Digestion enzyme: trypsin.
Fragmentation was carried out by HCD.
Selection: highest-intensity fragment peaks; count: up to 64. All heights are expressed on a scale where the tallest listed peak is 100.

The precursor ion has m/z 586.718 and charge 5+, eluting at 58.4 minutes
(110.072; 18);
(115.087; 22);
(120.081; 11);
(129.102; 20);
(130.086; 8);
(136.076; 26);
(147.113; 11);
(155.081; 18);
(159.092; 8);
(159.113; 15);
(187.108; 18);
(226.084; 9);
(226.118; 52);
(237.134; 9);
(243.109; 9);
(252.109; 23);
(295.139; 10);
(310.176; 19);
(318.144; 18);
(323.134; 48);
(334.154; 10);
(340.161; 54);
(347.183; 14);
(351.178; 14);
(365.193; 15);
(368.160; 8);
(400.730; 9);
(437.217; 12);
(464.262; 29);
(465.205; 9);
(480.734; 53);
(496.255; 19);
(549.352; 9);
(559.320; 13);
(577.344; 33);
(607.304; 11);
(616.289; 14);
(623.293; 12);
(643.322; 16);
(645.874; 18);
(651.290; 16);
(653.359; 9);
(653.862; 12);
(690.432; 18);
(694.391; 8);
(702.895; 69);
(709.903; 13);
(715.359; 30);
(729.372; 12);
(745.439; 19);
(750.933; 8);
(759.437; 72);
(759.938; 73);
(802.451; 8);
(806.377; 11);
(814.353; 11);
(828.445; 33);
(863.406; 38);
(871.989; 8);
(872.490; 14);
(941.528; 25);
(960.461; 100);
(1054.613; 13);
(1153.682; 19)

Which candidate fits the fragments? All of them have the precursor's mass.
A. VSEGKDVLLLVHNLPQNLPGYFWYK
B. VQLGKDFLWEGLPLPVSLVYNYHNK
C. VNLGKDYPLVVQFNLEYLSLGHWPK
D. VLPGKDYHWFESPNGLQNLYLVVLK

A: VSEGKDVLLLVHNLPQNLPGYFWYK.

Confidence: confident
Peak identities:
110.072 → H immonium
120.081 → F immonium
129.102 → y1-H2O
130.086 → y1-NH3
136.076 → Y immonium
147.113 → y1
155.081 → internal PG
159.092 → W immonium
159.113 → a2
187.108 → b2
226.118 → internal PQ
237.134 → internal VH
243.109 → internal QN
252.109 → internal HN
310.176 → y2
318.144 → internal PGY
334.154 → internal FW
340.161 → internal PQN
351.178 → internal VHN
365.193 → internal HNL
368.160 → internal GYF
464.262 → internal LVHN
480.734 → y7^2
496.255 → y3
577.344 → b11^2
616.289 → b6
643.322 → y4
645.874 → b12^2
651.290 → internal PGYFW
702.895 → b13^2
715.359 → b7
759.437 → b14^2
759.938 → b14^2 iso1
814.353 → internal PGYFWY
828.445 → b8
863.406 → y6
871.989 → b16^2
872.490 → b16^2 iso1
941.528 → b9
960.461 → y7
1054.613 → b10
1153.682 → b11